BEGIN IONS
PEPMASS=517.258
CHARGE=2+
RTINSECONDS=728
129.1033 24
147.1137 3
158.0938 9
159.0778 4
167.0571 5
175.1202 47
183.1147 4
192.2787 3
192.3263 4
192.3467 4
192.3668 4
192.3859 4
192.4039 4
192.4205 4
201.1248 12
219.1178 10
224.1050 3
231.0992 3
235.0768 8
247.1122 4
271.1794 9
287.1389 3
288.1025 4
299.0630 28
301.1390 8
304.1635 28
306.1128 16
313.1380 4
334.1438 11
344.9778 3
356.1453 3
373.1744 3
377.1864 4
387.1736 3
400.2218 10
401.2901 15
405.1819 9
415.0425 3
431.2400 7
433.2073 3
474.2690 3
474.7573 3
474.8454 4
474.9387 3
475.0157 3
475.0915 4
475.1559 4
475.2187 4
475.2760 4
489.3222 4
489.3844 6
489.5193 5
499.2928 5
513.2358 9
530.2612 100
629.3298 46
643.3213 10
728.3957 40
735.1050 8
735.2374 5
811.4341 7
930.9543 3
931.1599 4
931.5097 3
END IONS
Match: ASM(+15.99)VVPEER - 0.99
Calculated monoisotopic mass: 1032.4910 Da
Order not shown by the fragments: A1-S2
Assigned peaks:
175.1202: y(1)
304.1635: y(2)
433.2073: y(3)
530.2612: y(4)
629.3298: y(5)
728.3957: y(6)
159.0778: b(2)
306.1128: b(3)
405.1819: b(4)
158.0938: y(1)-NH3
287.1389: y(2)-NH3
513.2358: y(4)-NH3
811.4341: y(7)-CH4SO
288.1025: b(3)-H2O
387.1736: b(4)-H2O
377.1864: a(4)
219.1178: int(M(+15.99)V-CO)
235.0768: int(SM(+15.99))
247.1122: int(M(+15.99)V)
334.1438: int(SM(+15.99)V)
356.1453: int(PEE)

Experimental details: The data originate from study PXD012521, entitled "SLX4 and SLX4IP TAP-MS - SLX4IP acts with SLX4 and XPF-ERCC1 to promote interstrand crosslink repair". The analysed material came from Homo sapiens. Experimental condition: strain: HEK293T; material: cells; treatment: untreated; extract: tandem affinity purification (streptavidin and S-protein beads). The enzyme used for digestion was trypsin. The instrument in this experiment was Q Exactive; ions were fragmented by HCD.